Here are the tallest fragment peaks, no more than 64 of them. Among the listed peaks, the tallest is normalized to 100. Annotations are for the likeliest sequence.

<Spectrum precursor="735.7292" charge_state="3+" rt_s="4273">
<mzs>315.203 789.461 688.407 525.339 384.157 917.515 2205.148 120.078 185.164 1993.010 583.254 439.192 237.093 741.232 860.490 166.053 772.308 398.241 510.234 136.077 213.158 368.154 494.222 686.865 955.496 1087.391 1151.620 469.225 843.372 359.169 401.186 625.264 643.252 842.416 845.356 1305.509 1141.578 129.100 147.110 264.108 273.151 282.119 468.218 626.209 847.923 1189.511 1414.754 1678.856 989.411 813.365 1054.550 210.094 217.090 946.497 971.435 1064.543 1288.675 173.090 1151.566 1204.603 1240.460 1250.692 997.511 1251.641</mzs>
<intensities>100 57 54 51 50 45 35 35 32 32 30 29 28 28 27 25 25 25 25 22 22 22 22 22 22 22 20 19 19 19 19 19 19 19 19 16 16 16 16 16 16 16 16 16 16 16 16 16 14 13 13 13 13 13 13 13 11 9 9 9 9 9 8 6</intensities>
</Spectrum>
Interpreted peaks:
y1 +K 147.110
y3 +PA 315.203
y5 +PI 525.339
y6 +Y 688.407
y7 +T 789.461
y8 +A 860.490
y9 +G 917.515
y11 +SF 1151.620
y12 +V 1250.692
y16^2 847.923
y19 +NAI 1993.010
b2 +VI 213.158
b4 +NA 398.241
b9 955.496
b10 +V 1054.550
b11 +S 1141.578
b12 +F 1288.675
a2 185.164
internal SGH-H2O 264.108
internal SGH 282.119
imm F 120.078
imm Y 136.077
Assignment: VINAISGHYVSFGATYPIPAK
Conf.: almost certain
Modified residues: none; Formula: C104H157N25O28; Calculated monoisotopic mass: 2204.1630 Da; Precursor mass error: +1.3 ppm; Bonds covered: 13 of 20; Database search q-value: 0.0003; Neutral mass: 2204.166 Da; Cleavage: one end was not made by the enzyme

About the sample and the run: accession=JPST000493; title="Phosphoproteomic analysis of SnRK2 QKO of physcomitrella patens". The sample: organism: Physcomitrella patens. The peptides come from proteins digested with trypsin. Instrument for these spectra: TripleTOF 5600.